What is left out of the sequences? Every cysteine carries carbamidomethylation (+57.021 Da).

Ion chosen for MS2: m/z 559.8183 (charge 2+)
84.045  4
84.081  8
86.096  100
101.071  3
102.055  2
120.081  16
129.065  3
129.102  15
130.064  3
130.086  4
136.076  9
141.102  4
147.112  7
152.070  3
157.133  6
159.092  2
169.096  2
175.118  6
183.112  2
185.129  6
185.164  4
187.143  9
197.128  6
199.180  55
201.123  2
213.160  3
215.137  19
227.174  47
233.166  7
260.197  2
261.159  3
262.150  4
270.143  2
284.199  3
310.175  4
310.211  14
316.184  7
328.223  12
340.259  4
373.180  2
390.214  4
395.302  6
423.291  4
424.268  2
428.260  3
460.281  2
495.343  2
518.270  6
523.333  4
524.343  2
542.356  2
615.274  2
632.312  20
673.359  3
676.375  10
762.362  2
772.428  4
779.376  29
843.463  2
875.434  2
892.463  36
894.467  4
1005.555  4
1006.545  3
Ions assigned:
  175.118 y1+
  262.150 y2+
  390.214 y3+
  518.270 y4+
  632.312 y5+
  779.376 y6+
  892.463 y7+
  1005.555 y8+
  227.174 b2+
  340.259 b3+
  373.180 y3-NH3+
  615.274 y5-NH3+
  762.362 y6-NH3+
  875.434 y7-NH3+
  199.180 a2+
  233.166 internal LF-CO
  261.159 internal LF
  84.045 imm Q-NH3
  86.096 imm L/I
  101.071 imm Q
  120.081 imm F
ID: ILLFNQQSR
Confidence in the match: confident
Molecular formula: C50H83N15O14; Cleavages seen: 8 of 8; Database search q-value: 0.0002; Protein match: Folylpolyglutamate synthase (MET7, Q08645); Position in protein: 423-431; Organism: Saccharomyces cerevisiae; Precursor neutral mass: 1117.622 Da; Residues whose order the peaks leave open: none

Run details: Material from Saccharomyces cerevisiae was analysed. Sample details: strain: S288c (ATCC 204508); material: tryptic digest of whole cells with spiked-in protein digests; spike-in mixture: sample 1. The enzyme used for digestion was trypsin. Spectra from Q Exactive, fragmentation method HCD.